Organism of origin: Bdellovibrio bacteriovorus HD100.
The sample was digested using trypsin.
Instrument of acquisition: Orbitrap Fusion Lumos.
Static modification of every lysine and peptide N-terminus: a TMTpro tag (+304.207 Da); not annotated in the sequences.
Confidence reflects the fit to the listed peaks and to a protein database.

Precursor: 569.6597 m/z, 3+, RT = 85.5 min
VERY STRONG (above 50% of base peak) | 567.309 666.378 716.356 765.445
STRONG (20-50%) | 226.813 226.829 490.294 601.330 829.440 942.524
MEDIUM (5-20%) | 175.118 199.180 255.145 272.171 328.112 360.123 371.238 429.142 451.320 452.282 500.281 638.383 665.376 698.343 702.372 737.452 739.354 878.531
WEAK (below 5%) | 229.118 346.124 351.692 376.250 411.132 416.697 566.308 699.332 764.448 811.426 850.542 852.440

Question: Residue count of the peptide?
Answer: The peptide is 12 residues long.

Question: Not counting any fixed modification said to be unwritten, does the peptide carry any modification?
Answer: No modifications to list.

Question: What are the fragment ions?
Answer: y1 = 175.118, y2 = 272.171, y3 = 371.238, y4 = 500.281, y5 = 601.330, y6 = 716.356, y7 = 829.440, y8 = 942.524, b1 = 452.282, b2 = 567.309, b3 = 666.378, b4 = 765.445, b5 = 878.531, y2-NH3 = 255.145, y6-H2O = 698.343, y6-NH3 = 699.332, y7-H2O = 811.426, a3 = 638.383, a4 = 737.452, internal-ID = 229.118, internal-DTE-H2O = 328.112, internal-DTE = 346.124

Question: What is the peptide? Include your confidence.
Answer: FDVVLIDTEVPR, probability 99%

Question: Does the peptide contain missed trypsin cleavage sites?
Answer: None.

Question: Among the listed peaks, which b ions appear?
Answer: b1, b2, b3, b4 and b5.

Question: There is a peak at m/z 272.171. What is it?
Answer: That's y2 at m/z 272.171, in other words the last 2 residues (PR), charge 1+.

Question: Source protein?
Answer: Putative transcriptional regulator (Bd3101, Q6MIQ0), residues 63 to 74.